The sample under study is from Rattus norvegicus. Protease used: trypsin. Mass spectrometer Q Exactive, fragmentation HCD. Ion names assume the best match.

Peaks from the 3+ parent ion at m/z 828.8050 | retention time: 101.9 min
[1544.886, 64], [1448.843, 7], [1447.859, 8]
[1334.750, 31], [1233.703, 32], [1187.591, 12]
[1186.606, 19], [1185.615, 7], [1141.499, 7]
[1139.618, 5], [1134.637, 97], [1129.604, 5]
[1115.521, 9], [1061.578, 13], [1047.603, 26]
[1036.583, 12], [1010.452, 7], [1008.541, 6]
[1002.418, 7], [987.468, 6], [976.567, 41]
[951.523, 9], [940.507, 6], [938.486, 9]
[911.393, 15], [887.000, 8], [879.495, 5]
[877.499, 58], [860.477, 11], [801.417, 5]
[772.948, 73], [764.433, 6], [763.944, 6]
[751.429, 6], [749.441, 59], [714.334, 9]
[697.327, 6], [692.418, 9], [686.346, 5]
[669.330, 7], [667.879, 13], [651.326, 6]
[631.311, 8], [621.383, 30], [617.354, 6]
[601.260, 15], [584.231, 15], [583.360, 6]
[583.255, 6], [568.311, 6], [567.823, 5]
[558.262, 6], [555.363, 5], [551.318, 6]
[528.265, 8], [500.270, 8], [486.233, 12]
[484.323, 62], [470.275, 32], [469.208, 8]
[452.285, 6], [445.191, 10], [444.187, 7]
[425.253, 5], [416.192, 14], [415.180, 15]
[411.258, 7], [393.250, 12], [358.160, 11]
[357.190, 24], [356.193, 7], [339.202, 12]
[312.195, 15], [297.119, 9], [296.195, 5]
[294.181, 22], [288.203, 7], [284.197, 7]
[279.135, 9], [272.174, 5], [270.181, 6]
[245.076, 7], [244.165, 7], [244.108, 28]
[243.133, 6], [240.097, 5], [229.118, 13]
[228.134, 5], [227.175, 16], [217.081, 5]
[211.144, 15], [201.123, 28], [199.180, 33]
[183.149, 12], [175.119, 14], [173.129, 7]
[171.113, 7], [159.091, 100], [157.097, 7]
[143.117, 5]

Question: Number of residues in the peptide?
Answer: The peptide has 23 residues.

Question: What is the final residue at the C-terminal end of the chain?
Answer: Arginine (R).

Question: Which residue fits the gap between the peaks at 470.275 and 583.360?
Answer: That is a gap of 113.085, so it matches leucine or isoleucine (L/I) (residue mass 113.084).

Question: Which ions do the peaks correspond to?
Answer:
y1 +R	175.119
y2 +L	288.203
y4 +PV	484.323
y5 +H	621.383
y6 +A	692.418
y7 +G	749.441
y8 +Q	877.499
y9 +V	976.567
y10 +A	1047.603
y11 +S	1134.637
y11 2+	567.823
y12 +V	1233.703
y12 2+	617.354
y13 +T	1334.750
y13 2+	667.879
y15 +PL	1544.886
y15 2+	772.948
y17 2+ +DL	887.000
y18 2+ +E	951.523
y20 2+ +GL	1036.583
b2 +LL	227.175
b4 +WG	470.275
b5 +L	583.360
b8 +EDL	940.507
y8-NH3	860.477
y15-H2O 2+	763.944
y15-NH3 2+	764.433
a2	199.180
a5	555.363
internal GL-CO	143.117
internal GL	171.113
internal TV-CO	173.129
internal LP-CO	183.149
internal TV	201.123
internal LP	211.144
internal ED-CO	217.081
internal VQ	228.134
internal DL	229.118
internal LE	243.133
internal WG	244.108
internal ED	245.076
internal AVQG	356.193
internal LWG	357.190
internal LED	358.160
internal PLTV	411.258
internal GLED	415.180
internal WGLE	486.233
W immonium	159.091

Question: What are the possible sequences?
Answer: LLWGLEDLPLTVSAVQGAHPVLR, very high